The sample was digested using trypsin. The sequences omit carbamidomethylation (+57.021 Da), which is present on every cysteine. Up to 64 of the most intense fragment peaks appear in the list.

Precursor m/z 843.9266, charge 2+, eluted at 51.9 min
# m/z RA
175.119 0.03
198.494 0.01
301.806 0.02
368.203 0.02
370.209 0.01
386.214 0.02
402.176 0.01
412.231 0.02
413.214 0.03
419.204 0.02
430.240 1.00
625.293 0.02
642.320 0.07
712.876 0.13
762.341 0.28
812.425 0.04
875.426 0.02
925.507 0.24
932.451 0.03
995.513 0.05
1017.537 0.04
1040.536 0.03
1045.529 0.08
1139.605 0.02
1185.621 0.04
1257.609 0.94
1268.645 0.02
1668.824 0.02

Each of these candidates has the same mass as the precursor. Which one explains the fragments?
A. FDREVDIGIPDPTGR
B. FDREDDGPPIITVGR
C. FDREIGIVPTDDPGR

Candidate A.

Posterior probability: 0.99
Peak assignments:
  175.119 y1
  430.240 y4
  642.320 y6
  812.425 y8
  925.507 y9
  1040.536 y10
  1139.605 y11
  1268.645 y12
  712.876 y13++
  419.204 b3
  762.341 b6
  875.426 b7
  932.451 b8
  1045.529 b9
  1257.609 b11
  412.231 y4-H2O
  413.214 y4-NH3
  625.293 y6-NH3
  402.176 b3-NH3
  1017.537 a9